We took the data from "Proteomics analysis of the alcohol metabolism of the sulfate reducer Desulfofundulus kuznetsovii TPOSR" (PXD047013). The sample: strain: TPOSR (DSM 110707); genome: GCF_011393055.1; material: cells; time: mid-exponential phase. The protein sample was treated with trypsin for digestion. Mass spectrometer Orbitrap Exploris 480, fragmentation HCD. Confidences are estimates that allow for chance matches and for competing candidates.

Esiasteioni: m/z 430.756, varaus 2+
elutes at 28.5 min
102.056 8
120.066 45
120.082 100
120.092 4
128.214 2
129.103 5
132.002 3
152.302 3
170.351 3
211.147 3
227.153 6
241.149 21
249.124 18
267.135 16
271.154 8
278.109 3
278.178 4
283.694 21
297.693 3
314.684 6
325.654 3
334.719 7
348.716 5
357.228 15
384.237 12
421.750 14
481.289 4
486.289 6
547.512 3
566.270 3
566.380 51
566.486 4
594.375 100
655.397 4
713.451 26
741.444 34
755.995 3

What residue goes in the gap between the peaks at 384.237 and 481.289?
Observed difference: 97.052. Matching residue: proline (P). Residue mass: 97.053.

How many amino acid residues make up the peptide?
A total of 8 residues.

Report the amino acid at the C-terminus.
T, that is, threonine.

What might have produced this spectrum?
GGRLPLFT
How sure: almost certain, 98%

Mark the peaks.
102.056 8 y1-H2O
120.066 45 y1
120.082 100 immonium F
120.092 4 ?
128.214 2 ?
129.103 5 ?
132.002 3 ?
152.302 3 ?
170.351 3 ?
211.147 3 int. LP
227.153 6 ?
241.149 21 b5++
249.124 18 y2-H2O
267.135 16 y2
271.154 8 b3
278.109 3 ?
278.178 4 ?
283.694 21 ?
297.693 3 b6++
314.684 6 ?
325.654 3 ?
334.719 7 ?
348.716 5 ?
357.228 15 ?
384.237 12 b4
421.750 14 precursor-H2O++
481.289 4 b5
486.289 6 ?
547.512 3 ?
566.270 3 ?
566.380 51 a6
566.486 4 ?
594.375 100 b6
655.397 4 ?
713.451 26 a7
741.444 34 b7
755.995 3 ?

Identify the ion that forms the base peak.
It is immonium F at m/z 120.082: the immonium ion of phenylalanine.

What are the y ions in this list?
y1 and y2.